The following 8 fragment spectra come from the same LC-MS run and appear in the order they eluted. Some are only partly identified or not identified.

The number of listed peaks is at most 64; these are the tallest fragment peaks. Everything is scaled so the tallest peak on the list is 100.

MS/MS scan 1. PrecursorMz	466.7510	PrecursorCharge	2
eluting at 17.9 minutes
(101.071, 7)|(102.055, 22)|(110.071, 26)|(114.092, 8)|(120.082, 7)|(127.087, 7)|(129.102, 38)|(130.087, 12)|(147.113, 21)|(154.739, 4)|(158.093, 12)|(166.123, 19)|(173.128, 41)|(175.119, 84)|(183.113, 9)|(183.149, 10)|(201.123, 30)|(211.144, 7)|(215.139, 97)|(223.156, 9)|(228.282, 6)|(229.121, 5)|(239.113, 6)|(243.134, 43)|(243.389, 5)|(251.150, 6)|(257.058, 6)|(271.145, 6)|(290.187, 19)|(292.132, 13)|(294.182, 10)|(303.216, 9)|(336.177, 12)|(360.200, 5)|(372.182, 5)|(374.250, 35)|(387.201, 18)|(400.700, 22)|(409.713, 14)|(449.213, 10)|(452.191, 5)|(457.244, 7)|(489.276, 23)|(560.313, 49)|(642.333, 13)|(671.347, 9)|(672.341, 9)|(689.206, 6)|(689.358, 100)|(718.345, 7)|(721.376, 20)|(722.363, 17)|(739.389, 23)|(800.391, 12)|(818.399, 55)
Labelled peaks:
175.119 → y1 +R
303.216 → y2 +K
374.250 → y3 +A
489.276 → y4 +D
560.313 → y5 +A
689.358 → y6 +E
818.399 → y7 +E
243.134 → b2 +LE
158.093 → y1-NH3
671.347 → y6-H2O
336.177 → y6-H2O^2
800.391 → y7-H2O
400.700 → y7-H2O^2
215.139 → a2
457.244 → precursor-H2O^2
102.055 → imm(E)
Top hit: LEEADAKR isolated at M+1 [90%]
PTMs: none
Share of listed intensity explained: 55%
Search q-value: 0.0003
Protein match: Clathrin heavy chain (100233163, B7XFU6)
Neutral mass: 931.487 Da (M+1 peak)
Residues the ladder does not order: none

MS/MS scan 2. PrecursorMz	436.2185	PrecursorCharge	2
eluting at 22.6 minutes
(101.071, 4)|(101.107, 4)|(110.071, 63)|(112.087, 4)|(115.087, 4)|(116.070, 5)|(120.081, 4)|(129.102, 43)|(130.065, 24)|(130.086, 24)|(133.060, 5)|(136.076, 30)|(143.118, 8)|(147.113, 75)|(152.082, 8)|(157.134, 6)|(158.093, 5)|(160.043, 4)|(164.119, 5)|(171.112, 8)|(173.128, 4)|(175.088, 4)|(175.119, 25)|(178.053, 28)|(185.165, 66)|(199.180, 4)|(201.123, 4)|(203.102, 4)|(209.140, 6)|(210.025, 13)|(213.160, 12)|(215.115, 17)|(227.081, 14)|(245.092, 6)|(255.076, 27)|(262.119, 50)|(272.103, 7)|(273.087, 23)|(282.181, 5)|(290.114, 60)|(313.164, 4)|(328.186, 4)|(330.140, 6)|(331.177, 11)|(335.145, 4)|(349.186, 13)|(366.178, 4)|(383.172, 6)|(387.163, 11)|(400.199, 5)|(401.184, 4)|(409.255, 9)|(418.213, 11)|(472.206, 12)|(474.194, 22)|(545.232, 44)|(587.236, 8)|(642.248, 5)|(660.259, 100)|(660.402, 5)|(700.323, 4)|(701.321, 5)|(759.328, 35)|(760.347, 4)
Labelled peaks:
175.119 → y1 +R
335.145 → y2 +C[Carbamidomethyl]
472.206 → y3 +H
587.236 → y4 +D
700.323 → y5 +L
171.112 → b2 +VA
158.093 → y1-NH3
143.118 → a2
110.071 → imm(H)
112.087 → imm(R-NH3)
701.321 → y5+i
Top hit: VALDHC[Carbamidomethyl]R isolated at M+1 [70%]
Neutral mass: 870.422 Da (M+1 peak)

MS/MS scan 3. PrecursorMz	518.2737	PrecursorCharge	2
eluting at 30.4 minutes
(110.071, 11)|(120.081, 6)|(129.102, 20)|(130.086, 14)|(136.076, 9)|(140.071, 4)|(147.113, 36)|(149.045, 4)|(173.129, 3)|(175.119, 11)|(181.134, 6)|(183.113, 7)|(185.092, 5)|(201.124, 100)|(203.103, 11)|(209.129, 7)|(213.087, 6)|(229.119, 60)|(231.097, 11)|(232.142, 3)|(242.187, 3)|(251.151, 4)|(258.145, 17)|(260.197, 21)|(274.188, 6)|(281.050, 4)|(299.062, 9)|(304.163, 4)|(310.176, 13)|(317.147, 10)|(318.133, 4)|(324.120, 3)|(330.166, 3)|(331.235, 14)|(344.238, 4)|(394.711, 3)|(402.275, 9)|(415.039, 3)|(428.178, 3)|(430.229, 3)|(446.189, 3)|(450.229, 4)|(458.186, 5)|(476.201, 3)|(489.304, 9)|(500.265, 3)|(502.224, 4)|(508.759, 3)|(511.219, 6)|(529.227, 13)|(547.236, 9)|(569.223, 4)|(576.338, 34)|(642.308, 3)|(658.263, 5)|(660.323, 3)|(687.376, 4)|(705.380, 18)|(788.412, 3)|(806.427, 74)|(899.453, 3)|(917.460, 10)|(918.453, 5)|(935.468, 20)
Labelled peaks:
147.113 → y1 +K
260.197 → y2 +I
331.235 → y3 +A
402.275 → y4 +A
489.304 → y5 +S
576.338 → y6 +S
705.380 → y7 +E
806.427 → y8 +T
935.468 → y9 +E
229.119 → b2 +VE
330.166 → b3 +T
129.102 → y1-H2O
130.086 → y1-NH3
242.187 → y2-H2O
788.412 → y8-H2O
394.711 → y8-H2O^2
917.460 → y9-H2O
201.124 → a2
203.103 → int ET-CO
213.087 → int ET-H2O
231.097 → int ET
317.147 → int SSAA
Top hit: VETESSAAIK isolated at M+1 [99%]
PTMs: none
Share of listed intensity explained: 68%
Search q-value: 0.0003
Protein match: Probable arginine--tRNA ligase, cytoplasmic (101737924, A0A8R1WK71)
Neutral mass: 1034.533 Da (M+1 peak)
Residues the ladder does not order: none

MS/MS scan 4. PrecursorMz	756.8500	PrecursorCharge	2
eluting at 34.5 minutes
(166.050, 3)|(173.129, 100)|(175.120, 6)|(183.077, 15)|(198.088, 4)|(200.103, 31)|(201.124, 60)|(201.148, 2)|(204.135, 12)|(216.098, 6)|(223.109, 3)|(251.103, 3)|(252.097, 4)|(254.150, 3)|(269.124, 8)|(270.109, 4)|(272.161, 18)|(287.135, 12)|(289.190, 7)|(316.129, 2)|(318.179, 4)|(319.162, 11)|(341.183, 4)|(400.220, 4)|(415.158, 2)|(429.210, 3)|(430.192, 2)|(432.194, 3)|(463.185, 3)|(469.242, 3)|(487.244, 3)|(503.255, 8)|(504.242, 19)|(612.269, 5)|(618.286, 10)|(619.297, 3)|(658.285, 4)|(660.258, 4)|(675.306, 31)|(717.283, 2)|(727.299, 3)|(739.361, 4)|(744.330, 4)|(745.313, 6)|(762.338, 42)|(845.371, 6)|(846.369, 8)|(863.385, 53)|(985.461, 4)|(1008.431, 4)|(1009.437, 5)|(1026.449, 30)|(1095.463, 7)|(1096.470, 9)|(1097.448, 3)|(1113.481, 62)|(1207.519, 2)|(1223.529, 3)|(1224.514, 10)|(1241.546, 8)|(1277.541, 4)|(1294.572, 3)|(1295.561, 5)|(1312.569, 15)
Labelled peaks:
204.135 → y2 +GK
319.162 → y3 +N[Deamidated]
504.242 → y5 +GQ
618.286 → y6 +N
675.306 → y7 +G
762.338 → y8 +S
863.385 → y9 +T
432.194 → y9^2
1026.449 → y10 +Y
1113.481 → y11 +S
1241.546 → y12 +Q
1312.569 → y13 +A
201.124 → b2 +SI
272.161 → b3 +A
400.220 → b4 +Q
429.210 → y4-H2O
430.192 → y4-NH3
658.285 → y7-NH3
744.330 → y8-H2O
745.313 → y8-NH3
845.371 → y9-H2O
1008.431 → y10-H2O
1095.463 → y11-H2O
1223.529 → y12-H2O
1224.514 → y12-NH3
612.269 → y12-H2O^2
1294.572 → y13-H2O
1295.561 → y13-NH3
254.150 → b3-H2O
469.242 → b5-H2O
173.129 → a2
198.088 → int QS-H2O
200.103 → int AQ
216.098 → int QS
223.109 → int SY-CO
251.103 → int SY
269.124 → int AQS-H2O
287.135 → int AQS
415.158 → int NGQN[Deamidated]
1096.470 → y11-H2O+i
Top hit: SIAQSYTSGNGQN[Deamidated]GK [95%]
PTMs: deamidation on N13
Precursor error: +0.2 ppm
Share of listed intensity explained: 85%
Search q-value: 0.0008
Neutral mass: 1511.685 Da
Residues the ladder does not order: S1-I2, G11-Q12, G14-K15

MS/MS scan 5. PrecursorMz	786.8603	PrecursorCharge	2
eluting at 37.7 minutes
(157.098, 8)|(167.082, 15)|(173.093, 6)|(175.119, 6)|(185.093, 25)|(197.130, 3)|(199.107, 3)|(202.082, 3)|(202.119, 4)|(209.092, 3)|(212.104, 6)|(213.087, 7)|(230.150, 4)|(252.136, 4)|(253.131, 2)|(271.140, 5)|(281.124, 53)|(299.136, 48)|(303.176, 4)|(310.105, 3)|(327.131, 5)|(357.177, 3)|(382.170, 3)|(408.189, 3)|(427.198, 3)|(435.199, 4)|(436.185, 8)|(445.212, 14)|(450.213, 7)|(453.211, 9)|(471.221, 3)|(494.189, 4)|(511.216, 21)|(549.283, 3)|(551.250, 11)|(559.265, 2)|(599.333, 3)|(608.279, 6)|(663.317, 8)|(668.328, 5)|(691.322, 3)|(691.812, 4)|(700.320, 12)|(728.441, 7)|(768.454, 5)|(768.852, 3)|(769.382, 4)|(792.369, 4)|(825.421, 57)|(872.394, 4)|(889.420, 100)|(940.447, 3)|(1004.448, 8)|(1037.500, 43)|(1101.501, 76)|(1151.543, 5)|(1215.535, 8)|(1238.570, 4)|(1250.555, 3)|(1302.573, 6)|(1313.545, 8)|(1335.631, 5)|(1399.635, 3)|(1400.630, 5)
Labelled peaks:
175.119 → y1 +R
303.176 → y2 +Q
450.213 → y3 +M[Oxidation]
549.283 → y4 +V
663.317 → y5 +N
792.369 → y6 +E
889.420 → y7 +P
445.212 → y7^2
1004.448 → y8 +D
1101.501 → y9 +P
551.250 → y9^2
1215.535 → y10 +N
608.279 → y10^2
1302.573 → y11 +S
1399.635 → y12 +P
700.320 → y12^2
173.093 → b2 +AT
357.177 → b4 +PS
471.221 → b5 +N
825.421 → y7-CH4SO
872.394 → y7-NH3
940.447 → y8-CH4SO
1037.500 → y9-CH4SO
1151.543 → y10-CH4SO
1238.570 → y11-CH4SO
1335.631 → y12-CH4SO
691.322 → y12-H2O^2
691.812 → y12-NH3^2
252.136 → b3-H2O
453.211 → b5-H2O
157.098 → int PS-CO
167.082 → int PS-H2O
185.093 → int PS
199.107 → int TP
202.082 → int SN
212.104 → int NP
213.087 → int PD
281.124 → int PSN-H2O
299.136 → int PSN
327.131 → int NPD
511.216 → int PSNPD
1400.630 → y12+i
Top hit: ATPSNPDPENVM[Oxidation]QR isolated at M+1 [99%]
PTMs: oxidation on M12
Share of listed intensity explained: 88%
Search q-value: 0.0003
Protein match: Vacuolar protein sorting-associated protein 26 (101736916, A0A8R2AG03)
Neutral mass: 1571.706 Da (M+1 peak)
Residues the ladder does not order: A1-T2

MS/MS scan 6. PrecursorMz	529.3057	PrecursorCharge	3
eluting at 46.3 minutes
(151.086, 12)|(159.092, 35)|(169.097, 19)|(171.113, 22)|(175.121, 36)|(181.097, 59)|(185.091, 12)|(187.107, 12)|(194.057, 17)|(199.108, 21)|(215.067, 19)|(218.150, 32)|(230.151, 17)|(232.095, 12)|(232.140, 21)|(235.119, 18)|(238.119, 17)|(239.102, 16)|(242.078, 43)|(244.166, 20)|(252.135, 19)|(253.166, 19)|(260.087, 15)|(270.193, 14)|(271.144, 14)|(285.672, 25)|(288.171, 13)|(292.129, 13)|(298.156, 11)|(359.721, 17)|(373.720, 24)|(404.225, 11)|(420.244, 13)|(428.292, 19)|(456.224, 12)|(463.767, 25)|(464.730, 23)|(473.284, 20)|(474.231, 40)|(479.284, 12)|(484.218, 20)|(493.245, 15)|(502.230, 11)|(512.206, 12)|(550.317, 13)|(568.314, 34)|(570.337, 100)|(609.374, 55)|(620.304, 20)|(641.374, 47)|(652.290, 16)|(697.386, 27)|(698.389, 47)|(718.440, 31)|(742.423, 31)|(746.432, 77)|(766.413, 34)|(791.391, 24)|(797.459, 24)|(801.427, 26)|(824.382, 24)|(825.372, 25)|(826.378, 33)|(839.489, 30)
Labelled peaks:
175.121 → y1 +R
473.284 → y5
570.337 → y6 +P
285.672 → y6^2
641.374 → y7 +A
742.423 → y8 +T
420.244 → y9^2 +P
270.193 → b2 +LR
609.374 → b5 +PLE
746.432 → b6 +H
373.720 → b6^2
253.166 → b2-NH3
463.767 → b8-H2O^2
697.386 → b14-NH3^2
718.440 → a6
Top hit: LRPLEHPTAPGAVAR isolated at M+1 [99%]
PTMs: none
Share of listed intensity explained: 34%
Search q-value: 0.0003
Neutral mass: 1584.895 Da (M+1 peak)
Residues the ladder does not order: L1-R2, P3-E5, G11-A14

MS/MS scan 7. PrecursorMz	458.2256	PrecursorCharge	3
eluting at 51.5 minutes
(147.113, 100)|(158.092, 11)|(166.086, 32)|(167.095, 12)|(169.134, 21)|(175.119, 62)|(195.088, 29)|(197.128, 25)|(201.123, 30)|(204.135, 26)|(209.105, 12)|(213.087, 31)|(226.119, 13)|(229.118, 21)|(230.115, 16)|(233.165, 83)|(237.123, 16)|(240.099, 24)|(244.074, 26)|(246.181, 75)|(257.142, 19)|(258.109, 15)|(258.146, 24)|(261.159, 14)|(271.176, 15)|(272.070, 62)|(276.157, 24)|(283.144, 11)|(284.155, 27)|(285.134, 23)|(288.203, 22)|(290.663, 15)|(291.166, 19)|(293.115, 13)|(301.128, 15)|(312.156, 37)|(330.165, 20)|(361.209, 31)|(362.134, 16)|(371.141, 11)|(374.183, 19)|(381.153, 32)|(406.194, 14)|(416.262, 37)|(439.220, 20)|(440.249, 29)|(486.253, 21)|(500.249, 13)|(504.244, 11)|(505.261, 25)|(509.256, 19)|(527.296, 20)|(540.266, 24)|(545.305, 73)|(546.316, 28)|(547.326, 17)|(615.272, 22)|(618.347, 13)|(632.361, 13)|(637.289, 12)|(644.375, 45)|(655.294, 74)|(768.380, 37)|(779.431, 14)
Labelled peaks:
166.086 → y1 +F
237.123 → y2 +A
374.183 → y3 +H
195.088 → b2 +HG
381.153 → b4 +AD
500.249 → b9^2
167.095 → a2
Top hit: HGADKVEVYHAF [60%]
Neutral mass: 1371.655 Da

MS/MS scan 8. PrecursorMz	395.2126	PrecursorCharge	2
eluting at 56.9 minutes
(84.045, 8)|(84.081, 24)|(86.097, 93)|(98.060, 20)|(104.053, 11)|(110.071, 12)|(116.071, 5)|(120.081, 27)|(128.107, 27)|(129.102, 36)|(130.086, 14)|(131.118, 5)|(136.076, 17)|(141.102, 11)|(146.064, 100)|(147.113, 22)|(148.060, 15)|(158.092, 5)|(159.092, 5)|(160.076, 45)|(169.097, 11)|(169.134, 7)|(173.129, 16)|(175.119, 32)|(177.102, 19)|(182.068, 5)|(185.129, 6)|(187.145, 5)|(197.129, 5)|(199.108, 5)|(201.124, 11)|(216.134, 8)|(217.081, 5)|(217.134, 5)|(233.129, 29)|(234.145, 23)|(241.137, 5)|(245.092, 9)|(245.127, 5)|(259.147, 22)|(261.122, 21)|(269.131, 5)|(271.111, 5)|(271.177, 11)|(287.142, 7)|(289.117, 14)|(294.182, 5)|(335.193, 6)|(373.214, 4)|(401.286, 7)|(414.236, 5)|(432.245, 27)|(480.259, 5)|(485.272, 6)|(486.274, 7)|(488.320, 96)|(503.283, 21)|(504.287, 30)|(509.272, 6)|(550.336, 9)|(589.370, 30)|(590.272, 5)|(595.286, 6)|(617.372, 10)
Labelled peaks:
147.113 → y1 +K
234.145 → y2 +S
335.193 → y3 +T
432.245 → y4 +P
503.283 → y5 +A
287.142 → b2 +[Delta:H(2)C(2)]-M[Oxidation]I
129.102 → y1-H2O
130.086 → y1-NH3
216.134 → y2-H2O
414.236 → y4-H2O
485.272 → y5-H2O
269.131 → b2-H2O
294.182 → b3-CH4SO
146.064 → a1
259.147 → a2
84.081 → imm(K-NH3)
86.097 → imm(L/I)
104.053 → imm(M)
Top hit: [Delta:H(2)C(2)]-M[Oxidation]IAPTSK [85%]
PTMs: an acetaldehyde adduct on the N-terminus and oxidation on M1
Precursor error: +0.5 ppm
Share of listed intensity explained: 40%
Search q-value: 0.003
Protein match: Egg-specific protein (693022, Q17219)
Neutral mass: 788.411 Da
Residues the ladder does not order: M1-I2

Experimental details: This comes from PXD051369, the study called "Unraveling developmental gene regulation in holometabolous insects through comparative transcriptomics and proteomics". Source organism: Bombyx mori. Recorded for this sample: material: whole animal; time: egg, freshly laid (white); stage: egg. Proteolysis was carried out with trypsin. The instrument in this experiment was Orbitrap Exploris 480; ions were fragmented by HCD.